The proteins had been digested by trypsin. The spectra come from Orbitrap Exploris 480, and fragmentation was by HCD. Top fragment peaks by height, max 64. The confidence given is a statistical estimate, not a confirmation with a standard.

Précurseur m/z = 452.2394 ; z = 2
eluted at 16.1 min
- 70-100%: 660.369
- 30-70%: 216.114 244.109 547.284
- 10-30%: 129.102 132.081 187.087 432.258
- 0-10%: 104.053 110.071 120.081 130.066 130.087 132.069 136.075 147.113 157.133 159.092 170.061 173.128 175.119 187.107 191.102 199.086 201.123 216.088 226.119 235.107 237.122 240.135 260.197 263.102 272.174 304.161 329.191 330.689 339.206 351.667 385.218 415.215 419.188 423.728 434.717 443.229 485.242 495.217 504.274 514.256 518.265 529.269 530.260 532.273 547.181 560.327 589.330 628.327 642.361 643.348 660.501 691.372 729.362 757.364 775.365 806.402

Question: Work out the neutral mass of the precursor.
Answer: M = (m/z − 1.00728) × 2 = 902.464 Da.

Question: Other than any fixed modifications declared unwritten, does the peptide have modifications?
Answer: Modifications to report: none.

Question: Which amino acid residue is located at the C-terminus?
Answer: K = lysine.

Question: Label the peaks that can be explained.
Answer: y1-H2O = 129.102; y1-NH3 = 130.087; y1 = 147.113; imm(W) = 159.092; a2 = 216.114; b2 = 244.109; y5++ = 330.689; int LDR = 385.218; y6-NH3++ = 415.215; y6++ = 423.728; y3 = 432.258; parent-H2O++ = 443.229; y4-H2O = 529.269; y4-NH3 = 530.260; y4 = 547.284; b5 = 628.327; y5-H2O = 642.361; y5-NH3 = 643.348; y5 = 660.369; b6 = 757.364

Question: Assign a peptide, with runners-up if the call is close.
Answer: GWLDREK 0.99

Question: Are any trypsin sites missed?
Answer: No cut occurred after R5, so the count is 1.

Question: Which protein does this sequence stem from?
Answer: Delta-aminolevulinic acid dehydratase (hemB, Q6LXT9, Methanococcus maripaludis), residues 287 to 293.

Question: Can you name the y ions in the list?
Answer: y1, y3, y4, y5 and y6.